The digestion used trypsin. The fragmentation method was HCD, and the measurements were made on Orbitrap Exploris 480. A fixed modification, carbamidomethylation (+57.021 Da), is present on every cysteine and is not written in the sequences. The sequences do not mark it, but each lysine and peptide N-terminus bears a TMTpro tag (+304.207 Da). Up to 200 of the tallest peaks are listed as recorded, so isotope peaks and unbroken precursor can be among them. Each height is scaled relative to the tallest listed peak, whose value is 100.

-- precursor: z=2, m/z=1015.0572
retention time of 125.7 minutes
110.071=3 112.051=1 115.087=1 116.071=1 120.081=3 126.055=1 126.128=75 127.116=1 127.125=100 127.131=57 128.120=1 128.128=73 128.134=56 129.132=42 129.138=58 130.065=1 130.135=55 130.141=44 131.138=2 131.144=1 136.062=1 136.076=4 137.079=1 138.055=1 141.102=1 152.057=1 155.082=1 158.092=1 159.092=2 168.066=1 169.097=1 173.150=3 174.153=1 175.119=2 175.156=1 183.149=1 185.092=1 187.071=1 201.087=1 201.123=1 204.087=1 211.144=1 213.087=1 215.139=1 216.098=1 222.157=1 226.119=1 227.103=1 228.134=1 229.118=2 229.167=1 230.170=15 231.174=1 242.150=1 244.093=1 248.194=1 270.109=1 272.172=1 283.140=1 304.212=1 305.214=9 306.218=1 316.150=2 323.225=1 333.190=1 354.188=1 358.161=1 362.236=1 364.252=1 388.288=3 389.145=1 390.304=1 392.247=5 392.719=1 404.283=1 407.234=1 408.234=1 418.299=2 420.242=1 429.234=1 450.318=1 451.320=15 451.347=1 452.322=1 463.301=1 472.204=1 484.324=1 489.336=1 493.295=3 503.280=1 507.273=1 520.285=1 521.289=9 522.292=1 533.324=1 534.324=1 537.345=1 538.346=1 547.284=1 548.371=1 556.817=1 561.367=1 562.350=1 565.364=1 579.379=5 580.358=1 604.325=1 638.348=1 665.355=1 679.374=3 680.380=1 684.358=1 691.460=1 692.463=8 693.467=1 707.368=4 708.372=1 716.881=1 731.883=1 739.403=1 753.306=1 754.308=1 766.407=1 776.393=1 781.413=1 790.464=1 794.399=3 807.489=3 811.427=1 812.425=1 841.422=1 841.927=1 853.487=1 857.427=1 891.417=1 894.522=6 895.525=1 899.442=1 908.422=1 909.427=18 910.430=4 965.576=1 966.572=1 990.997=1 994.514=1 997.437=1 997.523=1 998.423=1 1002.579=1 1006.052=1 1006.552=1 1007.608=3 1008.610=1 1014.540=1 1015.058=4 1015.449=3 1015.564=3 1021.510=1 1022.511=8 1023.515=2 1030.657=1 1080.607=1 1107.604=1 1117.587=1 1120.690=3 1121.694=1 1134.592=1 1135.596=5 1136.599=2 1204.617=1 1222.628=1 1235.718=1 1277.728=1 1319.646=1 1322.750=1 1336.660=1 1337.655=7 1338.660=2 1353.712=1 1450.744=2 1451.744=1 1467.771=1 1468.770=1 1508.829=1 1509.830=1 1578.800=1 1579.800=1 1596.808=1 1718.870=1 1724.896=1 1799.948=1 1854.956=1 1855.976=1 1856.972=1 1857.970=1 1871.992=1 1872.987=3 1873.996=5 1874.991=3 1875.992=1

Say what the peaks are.
- 451.320: y1 +K
- 579.379: y2 +Q
- 692.463: y3 +L
- 807.489: y4 +D
- 894.522: y5 +S
- 1007.608: y6 +L
- 1120.690: y7 +L
- 1235.718: y8 +D
- 1322.750: y9 +S
- 1508.829: y10 +W
- 392.247: b1 +S
- 521.289: b2 +E
- 707.368: b3 +W
- 794.399: b4 +S
- 909.427: b5 +D
- 1022.511: b6 +L
- 1135.596: b7 +L
- 1222.628: b8 +S
- 1337.655: b9 +D
- 1450.744: b10 +L
- 1578.800: b11 +Q
- 561.367: y2-H2O
- 562.350: y2-NH3
- 790.464: y4-NH3
- 503.280: b2-H2O
- 776.393: b4-H2O
- 891.417: b5-H2O
- 1117.587: b7-H2O
- 1204.617: b8-H2O
- 1319.646: b9-H2O
- 364.252: a1
- 493.295: a2
- 679.374: a3
- 766.407: a4
- 994.514: a6
- 1107.604: a7
- 1006.052: precursor-H2O 2+
- 1015.058: precursor 2+
- 201.123: internal LS
- 229.118: internal DL
- 242.150: internal LQ
- 316.150: internal SDL
- 389.145: internal WSD
- 429.234: internal SDLL
- 159.092: Imm-W
- 305.214: whole tag
- 126.128: tag reporter
- 127.125: tag reporter
- 127.131: tag reporter
- 128.128: tag reporter
- 128.134: tag reporter
- 129.132: tag reporter
- 129.138: tag reporter
- 130.135: tag reporter
- 130.141: tag reporter
- 131.138: tag reporter
- 131.144: tag reporter
- 306.218: whole tag M+1
- 452.322: y1 M+1
- 522.292: b2 M+1
- 680.380: a3 M+1
- 693.467: y3 M+1
- 708.372: b3 M+1
- 895.525: y5 M+1
- 910.430: b5 M+1
- 1006.552: precursor-H2O 2+ M+1
- 1008.610: y6 M+1
- 1015.564: precursor 2+ M+1
- 1023.515: b6 M+1
- 1121.694: y7 M+1
- 1136.599: b7 M+1
- 1338.660: b9 M+1
- 1451.744: b10 M+1
- 1509.830: y10 M+1
- 1579.800: b11 M+1

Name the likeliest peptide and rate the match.
SEWSDLLSDLQK
Confidence: 0.99